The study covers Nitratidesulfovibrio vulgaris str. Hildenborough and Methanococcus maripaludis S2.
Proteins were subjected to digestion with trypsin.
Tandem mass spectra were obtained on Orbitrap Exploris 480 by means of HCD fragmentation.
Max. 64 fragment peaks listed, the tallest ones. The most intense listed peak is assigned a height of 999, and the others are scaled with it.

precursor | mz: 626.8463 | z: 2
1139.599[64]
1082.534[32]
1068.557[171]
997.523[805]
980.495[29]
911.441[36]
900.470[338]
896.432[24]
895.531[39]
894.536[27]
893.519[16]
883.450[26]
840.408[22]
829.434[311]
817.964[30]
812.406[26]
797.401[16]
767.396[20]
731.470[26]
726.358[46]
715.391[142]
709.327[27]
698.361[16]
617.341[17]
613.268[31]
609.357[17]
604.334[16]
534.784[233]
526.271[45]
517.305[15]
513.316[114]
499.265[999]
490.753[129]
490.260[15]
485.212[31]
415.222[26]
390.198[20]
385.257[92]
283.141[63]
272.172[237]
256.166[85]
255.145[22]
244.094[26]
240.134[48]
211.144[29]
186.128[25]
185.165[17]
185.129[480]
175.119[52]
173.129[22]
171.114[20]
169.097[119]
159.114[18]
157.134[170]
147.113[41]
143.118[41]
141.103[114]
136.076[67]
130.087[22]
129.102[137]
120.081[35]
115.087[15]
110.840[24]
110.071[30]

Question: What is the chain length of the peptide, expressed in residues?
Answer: Residues: 11.

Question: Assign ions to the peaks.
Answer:
175.119 → y1 +R
272.172 → y2 +P
385.257 → y3 +L
513.316 → y4 +Q
715.391 → y5 +W[+15.9949]
829.434 → y6 +N
415.222 → y6^2
900.470 → y7 +A
997.523 → y8 +P
499.265 → y8^2
1068.557 → y9 +A
534.784 → y9^2
1139.599 → y10 +A
185.129 → b2 +LA
256.166 → b3 +A
255.145 → y2-NH3
698.361 → y5-NH3
812.406 → y6-NH3
883.450 → y7-NH3
980.495 → y8-NH3
490.753 → y8-NH3^2
526.271 → y9-NH3^2
157.134 → a2
141.103 → internal AP-CO
169.097 → internal AP
211.144 → internal LP
240.134 → internal AAP
283.141 → internal PAN
485.212 → internal PANW[+15.9949]
726.358 → internal PANW[+15.9949]QL

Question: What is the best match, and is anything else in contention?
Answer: LAAPANW[+15.9949]QLPR
ID confidence: probable

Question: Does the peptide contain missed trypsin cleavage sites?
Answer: Missed cleavages: none.

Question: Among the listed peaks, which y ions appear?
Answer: y1, y2, y3, y4, y5, y6, y7, y8, y9 and y10.